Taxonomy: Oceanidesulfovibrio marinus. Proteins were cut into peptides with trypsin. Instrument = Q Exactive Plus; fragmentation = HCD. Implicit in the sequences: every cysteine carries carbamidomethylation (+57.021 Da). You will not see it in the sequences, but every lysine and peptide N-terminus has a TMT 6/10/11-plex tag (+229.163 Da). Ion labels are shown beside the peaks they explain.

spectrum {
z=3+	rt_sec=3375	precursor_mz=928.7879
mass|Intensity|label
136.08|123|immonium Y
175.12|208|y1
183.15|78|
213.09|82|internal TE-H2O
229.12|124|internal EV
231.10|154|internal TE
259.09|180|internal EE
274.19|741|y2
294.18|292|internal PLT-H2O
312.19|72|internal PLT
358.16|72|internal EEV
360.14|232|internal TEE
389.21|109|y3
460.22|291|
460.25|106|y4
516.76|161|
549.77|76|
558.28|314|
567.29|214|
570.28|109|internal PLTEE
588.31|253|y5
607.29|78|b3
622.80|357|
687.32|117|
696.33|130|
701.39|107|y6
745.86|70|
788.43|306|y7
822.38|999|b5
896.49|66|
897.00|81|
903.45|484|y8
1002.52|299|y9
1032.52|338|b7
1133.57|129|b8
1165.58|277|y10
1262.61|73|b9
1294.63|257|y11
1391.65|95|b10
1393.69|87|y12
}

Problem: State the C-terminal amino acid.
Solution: Arginine [R].

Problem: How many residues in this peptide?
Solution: 22 residues in total.

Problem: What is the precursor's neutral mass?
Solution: M = (m/z − 1.00728) × 3 = 2783.342 Da.

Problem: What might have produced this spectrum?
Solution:
1) FDDTNPLTEEVEYVDSIQADVR (confident, 99%)

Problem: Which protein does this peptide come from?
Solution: Glutamine--tRNA ligase (glnS, A0ABX6NML9), residues 71 to 92.

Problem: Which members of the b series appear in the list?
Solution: b3, b5, b7, b8, b9 and b10.